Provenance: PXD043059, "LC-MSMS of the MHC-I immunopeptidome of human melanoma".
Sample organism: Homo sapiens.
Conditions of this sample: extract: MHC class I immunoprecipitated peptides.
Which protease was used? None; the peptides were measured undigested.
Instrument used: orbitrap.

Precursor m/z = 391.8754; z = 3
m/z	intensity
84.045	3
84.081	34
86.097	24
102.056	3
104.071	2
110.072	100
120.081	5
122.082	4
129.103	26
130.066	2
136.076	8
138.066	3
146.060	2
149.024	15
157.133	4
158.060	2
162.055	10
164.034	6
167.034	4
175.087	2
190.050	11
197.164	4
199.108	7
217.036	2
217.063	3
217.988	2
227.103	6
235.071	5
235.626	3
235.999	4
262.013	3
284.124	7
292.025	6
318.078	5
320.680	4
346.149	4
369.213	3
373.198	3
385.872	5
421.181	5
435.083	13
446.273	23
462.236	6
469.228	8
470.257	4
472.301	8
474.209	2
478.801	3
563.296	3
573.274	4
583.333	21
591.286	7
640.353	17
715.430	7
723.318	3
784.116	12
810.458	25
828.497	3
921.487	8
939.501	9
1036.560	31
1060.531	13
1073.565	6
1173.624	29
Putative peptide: HPEGLGHGRTL
Reliability: 99%
Mods: none
Theoretical neutral mass: 1172.6051 Da
Matched intensity: 53%
Bonds covered: 7 of 10
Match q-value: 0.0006
Protein match: Serine/threonine-protein kinase PINK1, mitochondrial (PINK1, Q9BXM7)
Position in protein: 304-314
Residues the ladder does not order: G8-L11
Fragment assignments:
110.072 immonium H
1036.560 y10
810.458 y8
86.097 immonium L/I
446.273 y4
583.333 y5
640.353 y6
939.501 y9
921.487 y9-H2O
284.124 int PEG
199.108 int PE-CO
591.286 b6
227.103 int PE
462.236 b9-H2O(2+)
385.872 prec-H2O(3+)
421.181 b4
346.149 b3-H2O
470.257 y9(2+)
573.274 b6-H2O
320.680 y6(2+)
102.056 immonium E
563.296 a6
84.045 immonium E-H2O